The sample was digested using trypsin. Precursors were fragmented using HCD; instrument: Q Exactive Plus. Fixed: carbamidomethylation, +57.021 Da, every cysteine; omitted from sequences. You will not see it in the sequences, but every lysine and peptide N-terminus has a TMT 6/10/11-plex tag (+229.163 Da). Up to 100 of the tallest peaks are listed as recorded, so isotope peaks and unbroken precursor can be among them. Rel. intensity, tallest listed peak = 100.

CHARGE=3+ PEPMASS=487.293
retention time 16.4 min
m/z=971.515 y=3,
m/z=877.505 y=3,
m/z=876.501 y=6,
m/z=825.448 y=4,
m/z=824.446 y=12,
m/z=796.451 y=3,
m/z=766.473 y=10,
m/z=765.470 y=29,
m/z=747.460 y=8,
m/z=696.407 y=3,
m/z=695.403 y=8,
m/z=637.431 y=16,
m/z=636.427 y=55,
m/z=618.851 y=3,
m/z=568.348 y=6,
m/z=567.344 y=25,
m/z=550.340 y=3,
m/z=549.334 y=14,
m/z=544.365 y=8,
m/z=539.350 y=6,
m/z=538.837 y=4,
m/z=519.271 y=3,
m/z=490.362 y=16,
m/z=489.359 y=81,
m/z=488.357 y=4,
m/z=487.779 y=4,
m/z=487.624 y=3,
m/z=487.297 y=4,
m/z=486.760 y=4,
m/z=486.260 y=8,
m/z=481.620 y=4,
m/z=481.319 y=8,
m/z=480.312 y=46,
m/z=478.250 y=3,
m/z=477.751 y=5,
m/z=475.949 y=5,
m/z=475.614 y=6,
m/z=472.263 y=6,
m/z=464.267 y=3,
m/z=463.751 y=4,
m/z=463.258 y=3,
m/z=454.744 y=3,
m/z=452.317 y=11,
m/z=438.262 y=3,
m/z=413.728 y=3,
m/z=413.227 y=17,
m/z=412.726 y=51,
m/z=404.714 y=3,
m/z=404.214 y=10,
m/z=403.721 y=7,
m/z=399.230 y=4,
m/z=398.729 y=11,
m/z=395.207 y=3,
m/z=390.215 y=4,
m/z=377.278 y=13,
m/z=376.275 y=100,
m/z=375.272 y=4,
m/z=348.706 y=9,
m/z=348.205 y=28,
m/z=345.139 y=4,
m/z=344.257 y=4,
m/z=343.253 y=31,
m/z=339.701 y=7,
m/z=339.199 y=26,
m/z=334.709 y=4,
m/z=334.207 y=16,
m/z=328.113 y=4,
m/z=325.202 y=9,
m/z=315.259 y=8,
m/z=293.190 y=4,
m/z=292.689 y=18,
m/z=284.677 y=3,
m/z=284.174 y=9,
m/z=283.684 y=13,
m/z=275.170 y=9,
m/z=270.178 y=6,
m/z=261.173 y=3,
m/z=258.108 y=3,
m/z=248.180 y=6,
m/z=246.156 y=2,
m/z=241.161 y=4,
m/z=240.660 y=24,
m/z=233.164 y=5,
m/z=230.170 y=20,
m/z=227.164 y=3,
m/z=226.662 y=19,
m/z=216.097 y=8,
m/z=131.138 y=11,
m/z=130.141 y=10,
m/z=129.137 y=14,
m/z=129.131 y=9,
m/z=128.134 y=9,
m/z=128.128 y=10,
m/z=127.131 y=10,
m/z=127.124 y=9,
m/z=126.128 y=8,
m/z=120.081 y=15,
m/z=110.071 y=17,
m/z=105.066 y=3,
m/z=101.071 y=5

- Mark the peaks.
  376.28: y1, 489.36: y2, 636.43: y3, 765.47: y4, 343.25: b1, 480.31: b2, 240.66: b2++, 567.34: b3, 284.17: b3++, 695.40: b4, 348.21: b4++, 824.45: b5, 412.73: b5++, 971.52: b6, 747.46: y4-H2O, 876.50: y5-NH3, 438.26: y5-H2O++, 549.33: b3-H2O, 275.17: b3-H2O++, 339.20: b4-H2O++, 403.72: b5-H2O++, 404.21: b5-NH3++, 477.75: b6-NH3++, 315.26: a1, 452.32: a2, 539.35: a3, 796.45: a5, 481.62: precursor-NH3+++, 216.10: internal-SQ, 258.11: internal-QE, 345.14: internal-SQE, 101.07: imm Q, 110.07: imm H, 120.08: imm F, 230.17: cleaved tag, 126.13: reporter ion, 127.12: reporter ion, 127.13: reporter ion, 128.13: reporter ion, 128.13: reporter ion, 129.13: reporter ion, 129.14: reporter ion, 130.14: reporter ion, 131.14: reporter ion, 241.16: b2++ iso1, 284.68: b3++ iso1, 339.70: b4-H2O++ iso1, 344.26: b1 iso1, 348.71: b4++ iso1, 377.28: y1 iso1, 404.71: b5-NH3++ iso1, 413.23: b5++ iso1, 413.73: b5++ iso2, 478.25: b6-NH3++ iso1, 481.32: b2 iso1, 490.36: y2 iso1, 550.34: b3-H2O iso1, 568.35: b3 iso1, 637.43: y3 iso1, 696.41: b4 iso1, 766.47: y4 iso1, 825.45: b5 iso1, 877.51: y5-NH3 iso1

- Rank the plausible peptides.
  LHSQEFIK
How sure: 0.99

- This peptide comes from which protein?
  tRNA (guanine(26)-N(2))-dimethyltransferase (CTHT_0038300, G0S8J4, Chaetomium thermophilum), residues 450 to 457.

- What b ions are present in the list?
  b1, b2, b3, b4, b5 and b6.